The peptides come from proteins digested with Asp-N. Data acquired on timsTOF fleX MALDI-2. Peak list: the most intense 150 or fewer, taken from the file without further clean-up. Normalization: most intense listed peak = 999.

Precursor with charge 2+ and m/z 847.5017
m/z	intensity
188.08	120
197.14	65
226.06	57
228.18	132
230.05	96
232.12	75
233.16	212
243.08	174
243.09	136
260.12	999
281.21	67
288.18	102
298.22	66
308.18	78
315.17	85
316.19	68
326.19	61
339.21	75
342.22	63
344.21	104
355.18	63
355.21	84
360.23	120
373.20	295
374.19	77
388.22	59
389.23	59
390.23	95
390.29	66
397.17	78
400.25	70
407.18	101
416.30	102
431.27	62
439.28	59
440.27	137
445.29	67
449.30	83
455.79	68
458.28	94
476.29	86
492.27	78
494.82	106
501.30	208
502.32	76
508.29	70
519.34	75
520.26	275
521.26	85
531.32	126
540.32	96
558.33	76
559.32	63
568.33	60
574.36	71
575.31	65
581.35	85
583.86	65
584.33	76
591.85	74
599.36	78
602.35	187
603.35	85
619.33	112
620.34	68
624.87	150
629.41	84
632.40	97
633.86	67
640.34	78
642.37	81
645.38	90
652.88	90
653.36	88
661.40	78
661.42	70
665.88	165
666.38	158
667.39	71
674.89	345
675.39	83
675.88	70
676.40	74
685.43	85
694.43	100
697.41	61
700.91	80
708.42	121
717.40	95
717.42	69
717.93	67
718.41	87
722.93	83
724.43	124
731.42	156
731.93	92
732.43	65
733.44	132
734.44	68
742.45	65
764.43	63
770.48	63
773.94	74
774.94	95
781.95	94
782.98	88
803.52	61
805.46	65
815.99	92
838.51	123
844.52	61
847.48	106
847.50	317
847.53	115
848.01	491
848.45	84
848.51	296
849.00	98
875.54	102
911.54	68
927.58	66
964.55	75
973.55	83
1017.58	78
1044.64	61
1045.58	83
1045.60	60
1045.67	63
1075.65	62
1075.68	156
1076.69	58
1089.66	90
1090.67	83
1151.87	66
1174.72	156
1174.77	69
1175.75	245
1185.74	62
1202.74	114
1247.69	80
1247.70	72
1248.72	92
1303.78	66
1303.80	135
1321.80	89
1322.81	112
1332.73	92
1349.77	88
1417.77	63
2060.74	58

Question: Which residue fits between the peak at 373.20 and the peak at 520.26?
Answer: Observed 147.06, residue mass 147.07, matched to phenylalanine (F).

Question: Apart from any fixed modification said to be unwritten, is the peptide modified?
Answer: No modification to report.

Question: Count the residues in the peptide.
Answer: Number of residues: 15.

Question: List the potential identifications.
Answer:
1. MQIFVKTLTGKTITL | 0.99

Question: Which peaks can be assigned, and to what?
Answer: 243.08 = b2-NH3 | 316.19 = int(TLT) | 355.18 = b3-H2O | 373.20 = b3 | 388.22 = int(TGKT) | 520.26 = b4 | 619.33 = b5 | 620.34 = b5 isotope | 632.40 = y6 | 661.42 = y12++ | 665.88 = b12-H2O++ | 666.38 = b12-H2O++ isotope | 674.89 = b12++ | 675.39 = b12++ isotope | 722.93 = b13-NH3++ | 731.42 = b13++ | 733.44 = y7 | 734.44 = y7 isotope | 781.95 = b14++ | 838.51 = precursor-H2O++ | 847.50 = precursor++ | 848.01 = precursor++ isotope | 848.51 = precursor++ 2nd isotope | 849.00 = precursor++ 3rd isotope | 1045.58 = b9-NH3 | 1075.68 = y10 | 1076.69 = y10 isotope | 1174.72 = y11 | 1247.70 = b11 | 1303.80 = y12-H2O | 1321.80 = y12 | 1322.81 = y12 isotope